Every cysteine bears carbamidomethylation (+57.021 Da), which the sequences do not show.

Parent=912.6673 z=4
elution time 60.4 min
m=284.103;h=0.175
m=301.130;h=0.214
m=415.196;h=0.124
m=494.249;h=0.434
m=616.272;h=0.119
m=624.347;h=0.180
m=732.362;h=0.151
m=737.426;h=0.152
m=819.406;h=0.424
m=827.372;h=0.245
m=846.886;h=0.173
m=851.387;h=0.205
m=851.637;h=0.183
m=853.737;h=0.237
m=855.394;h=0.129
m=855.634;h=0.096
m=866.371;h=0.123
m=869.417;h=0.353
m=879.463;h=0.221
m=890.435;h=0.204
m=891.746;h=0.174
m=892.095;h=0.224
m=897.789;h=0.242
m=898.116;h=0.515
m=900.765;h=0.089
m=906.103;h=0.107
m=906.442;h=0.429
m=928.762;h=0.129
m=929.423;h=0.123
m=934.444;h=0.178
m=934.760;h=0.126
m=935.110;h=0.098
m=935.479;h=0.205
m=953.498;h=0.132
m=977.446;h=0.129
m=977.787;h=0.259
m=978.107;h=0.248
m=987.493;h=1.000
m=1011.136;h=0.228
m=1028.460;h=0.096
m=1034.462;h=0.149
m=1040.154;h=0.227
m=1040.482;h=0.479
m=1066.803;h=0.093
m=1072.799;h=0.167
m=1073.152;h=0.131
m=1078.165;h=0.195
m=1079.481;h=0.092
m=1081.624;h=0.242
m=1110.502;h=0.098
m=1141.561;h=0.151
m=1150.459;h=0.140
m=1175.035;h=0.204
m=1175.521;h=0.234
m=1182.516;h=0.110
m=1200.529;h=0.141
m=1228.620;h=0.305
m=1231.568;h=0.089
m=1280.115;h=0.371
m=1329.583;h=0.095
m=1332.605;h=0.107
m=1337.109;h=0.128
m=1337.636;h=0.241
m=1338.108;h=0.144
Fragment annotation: 415.20 is b3; 616.27 is b5; 624.35 is y5; 737.43 is y6; 853.74 is y23 3+; 855.63 is y30 4+; 892.10 is y24 3+; 929.42 is y17-H2O 2+; 934.76 is y25 3+; 935.48 is y8-H2O; 953.50 is y8; 977.79 is y26 3+; 1040.48 is y28 3+; 1110.50 is y20 2+; 1175.04 is y21 2+; 1228.62 is y11; 1231.57 is y22 2+; 1280.12 is y23 2+; 1337.64 is y24 2+
Peptide: DIWNSTEQN(+0.98)PLETSRSGCDEVSSTSEIGTRYK
Assignment confidence: possible
Other contenders: DIWNSTEQ(+0.98)NPLETSRSGCDEVSSTSEIGTRYK [unlikely]; DIWNSTEQNPLETSRSGCDEVSSTSEIGTRYK at M+1 [unlikely]
Protein match: Zinc finger protein 106 (ZNF106, Q9H2Y7)

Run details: Sample from Homo sapiens. Recorded for this sample: strain: U2OS; treatment: hydroxyurea; time: 24 h; extract: His10-SUMO-2 conjugate purification (denaturing). Proteins were cut into peptides with trypsin. Ion dissociation was performed by HCD.